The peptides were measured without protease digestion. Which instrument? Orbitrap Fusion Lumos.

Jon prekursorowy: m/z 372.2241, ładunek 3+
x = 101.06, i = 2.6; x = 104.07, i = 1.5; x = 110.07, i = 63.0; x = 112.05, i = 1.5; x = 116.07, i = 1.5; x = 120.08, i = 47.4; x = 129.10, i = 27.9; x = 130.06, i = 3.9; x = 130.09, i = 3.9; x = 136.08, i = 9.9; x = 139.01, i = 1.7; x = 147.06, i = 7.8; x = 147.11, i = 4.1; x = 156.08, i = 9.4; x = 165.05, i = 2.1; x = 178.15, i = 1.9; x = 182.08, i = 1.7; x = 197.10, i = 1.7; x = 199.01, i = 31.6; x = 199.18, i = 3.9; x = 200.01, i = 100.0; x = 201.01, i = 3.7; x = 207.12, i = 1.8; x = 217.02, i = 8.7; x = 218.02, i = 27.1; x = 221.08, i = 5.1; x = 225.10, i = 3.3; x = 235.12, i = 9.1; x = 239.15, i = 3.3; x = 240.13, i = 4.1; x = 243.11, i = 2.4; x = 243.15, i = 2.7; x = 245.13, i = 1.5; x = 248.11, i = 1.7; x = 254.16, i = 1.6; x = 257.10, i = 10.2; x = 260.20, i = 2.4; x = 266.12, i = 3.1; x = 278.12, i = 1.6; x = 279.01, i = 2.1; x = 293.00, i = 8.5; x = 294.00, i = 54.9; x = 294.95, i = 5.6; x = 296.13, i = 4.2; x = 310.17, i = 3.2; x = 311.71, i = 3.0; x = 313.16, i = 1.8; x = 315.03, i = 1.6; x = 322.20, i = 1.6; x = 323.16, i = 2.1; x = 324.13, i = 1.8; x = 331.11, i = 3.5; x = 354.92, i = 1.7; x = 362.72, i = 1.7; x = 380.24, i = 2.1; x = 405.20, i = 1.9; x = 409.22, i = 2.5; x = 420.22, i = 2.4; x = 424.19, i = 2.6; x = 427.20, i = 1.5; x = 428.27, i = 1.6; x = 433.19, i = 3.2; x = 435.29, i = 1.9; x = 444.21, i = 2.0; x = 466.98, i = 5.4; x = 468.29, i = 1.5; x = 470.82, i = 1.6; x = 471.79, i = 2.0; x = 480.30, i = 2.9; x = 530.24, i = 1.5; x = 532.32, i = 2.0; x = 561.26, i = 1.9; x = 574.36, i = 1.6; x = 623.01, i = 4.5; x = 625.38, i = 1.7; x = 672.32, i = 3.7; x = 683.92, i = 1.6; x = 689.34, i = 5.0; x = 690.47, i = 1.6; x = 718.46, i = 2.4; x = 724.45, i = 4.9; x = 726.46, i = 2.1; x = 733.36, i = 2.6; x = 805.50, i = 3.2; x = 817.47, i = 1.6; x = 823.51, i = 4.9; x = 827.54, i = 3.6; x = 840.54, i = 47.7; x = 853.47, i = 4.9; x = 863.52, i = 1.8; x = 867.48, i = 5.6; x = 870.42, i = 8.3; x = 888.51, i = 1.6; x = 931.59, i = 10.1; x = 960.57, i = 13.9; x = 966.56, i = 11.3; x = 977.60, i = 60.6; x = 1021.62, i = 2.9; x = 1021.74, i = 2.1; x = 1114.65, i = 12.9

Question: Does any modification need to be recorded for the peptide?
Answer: None.

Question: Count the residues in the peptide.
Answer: Residues: 9.

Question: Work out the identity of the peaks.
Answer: {"110.07": "imm H", "156.08": "y1", "207.12": "a2", "225.10": "y2-H2O", "235.12": "b2", "243.11": "y2", "362.72": "y6++", "380.24": "b6++", "471.79": "b8-NH3++", "480.30": "b8++", "625.38": "y5", "724.45": "y6", "863.52": "y7-NH3", "960.57": "y8-NH3", "977.60": "y8", "1114.65": "prec"}

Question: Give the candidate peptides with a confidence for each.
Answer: HPRVIRISH, 0.99

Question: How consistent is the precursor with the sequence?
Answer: Theoretical m/z = 372.2246, thus error = -1.3 ppm.

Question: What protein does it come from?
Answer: Large proline-rich protein BAG6 (BAG6, P46379, Homo sapiens), residues 440 to 448.